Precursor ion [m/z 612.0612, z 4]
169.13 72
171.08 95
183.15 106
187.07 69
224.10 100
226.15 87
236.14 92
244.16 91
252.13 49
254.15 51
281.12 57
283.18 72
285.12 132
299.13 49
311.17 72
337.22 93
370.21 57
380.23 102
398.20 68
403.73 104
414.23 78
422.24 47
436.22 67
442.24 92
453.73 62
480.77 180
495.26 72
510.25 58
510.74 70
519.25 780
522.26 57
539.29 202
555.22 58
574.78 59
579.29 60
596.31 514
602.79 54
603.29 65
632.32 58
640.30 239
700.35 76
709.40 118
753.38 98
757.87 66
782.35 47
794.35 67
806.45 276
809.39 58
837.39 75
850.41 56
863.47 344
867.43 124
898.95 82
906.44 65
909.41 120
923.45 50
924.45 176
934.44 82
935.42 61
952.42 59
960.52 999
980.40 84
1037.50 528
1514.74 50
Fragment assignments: 171.08: internal P[Oxidation]G; 226.15: a3; 236.14: b3-H2O; 252.13: internal GPP; 254.15: b3; 283.18: a4; 299.13: internal GPSG; 311.17: b4; 380.23: internal PPGK; 398.20: internal PGKD; 403.73: y8^2+; 422.24: internal PGPIG; 436.22: internal PSGPP; 442.24: y4; 480.77: y10^2+; 495.26: b6; 522.26: y5-NH3; 539.29: y5; 579.29: y6-NH3; 596.31: y6; 700.35: y15^2+; 709.40: y7; 757.87: y16^2+; 806.45: y8; 863.47: y9; 898.95: y19^2+; 960.52: y10; 1514.74: y16
Match: GPVGPSGPPGKDGTSGHPGPIGPP[Oxidation]GPR
Assignment confidence: leaning
Alternative assignments: none found

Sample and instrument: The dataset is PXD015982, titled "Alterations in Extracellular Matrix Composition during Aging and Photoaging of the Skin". Origin (species): Homo sapiens. Recorded for this sample: material: skin, forearm (sun-exposed); extract: insoluble ECM fraction (CNBr digest). Protease: trypsin. The fragmentation method was HCD, and the measurements were made on LTQ Orbitrap Velos.